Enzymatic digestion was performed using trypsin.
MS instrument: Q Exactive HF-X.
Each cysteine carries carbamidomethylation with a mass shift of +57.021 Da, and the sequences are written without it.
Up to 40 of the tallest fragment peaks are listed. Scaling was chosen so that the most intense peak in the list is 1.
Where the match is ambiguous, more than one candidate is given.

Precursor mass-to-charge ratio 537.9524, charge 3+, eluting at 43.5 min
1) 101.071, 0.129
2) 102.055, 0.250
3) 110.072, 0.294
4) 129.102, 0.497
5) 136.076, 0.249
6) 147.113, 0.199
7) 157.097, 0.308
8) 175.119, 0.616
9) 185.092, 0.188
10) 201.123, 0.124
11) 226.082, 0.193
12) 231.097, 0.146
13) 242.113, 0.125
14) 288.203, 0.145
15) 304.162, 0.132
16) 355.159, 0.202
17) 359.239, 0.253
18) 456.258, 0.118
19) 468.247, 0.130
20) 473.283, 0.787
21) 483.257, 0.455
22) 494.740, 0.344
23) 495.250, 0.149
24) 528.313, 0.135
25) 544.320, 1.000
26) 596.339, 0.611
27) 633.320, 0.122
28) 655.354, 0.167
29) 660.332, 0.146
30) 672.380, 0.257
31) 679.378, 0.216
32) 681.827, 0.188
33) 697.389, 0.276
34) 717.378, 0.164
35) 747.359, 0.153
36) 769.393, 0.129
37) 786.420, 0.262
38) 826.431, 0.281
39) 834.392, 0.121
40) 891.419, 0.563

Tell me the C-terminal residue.
R (arginine).

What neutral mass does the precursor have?
Result 1610.835 Da; calc: (m/z − 1.00728) × 3.

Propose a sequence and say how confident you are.
KPEGAITENQANAIR (confidence 99%)

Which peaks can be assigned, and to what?
101.071 [immonium Q], 102.055 [immonium E], 175.119 [y1], 231.097 [internal TE], 288.203 [y2], 355.159 [internal PEGA], 359.239 [y3], 456.258 [y4-17], 468.247 [internal PEGAI], 473.283 [y4], 483.257 [b5], 544.320 [y5], 596.339 [b6], 655.354 [y6-17], 672.380 [y6], 679.378 [b7-18], 697.389 [b7], 769.393 [y7-17], 786.420 [y7], 826.431 [b8]

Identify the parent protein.
COMM domain-containing protein 1 (DPMN_101748, A0A9D4LJI4, Dreissena polymorpha), residues 78 to 92.

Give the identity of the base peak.
The peak at m/z 544.320 is assigned to y5, which represents the last 5 residues (ANAIR), charge 1+.

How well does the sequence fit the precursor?
By calculation the m/z is 537.9532, which means an error of -1.4 ppm.

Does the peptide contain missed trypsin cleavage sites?
None were missed.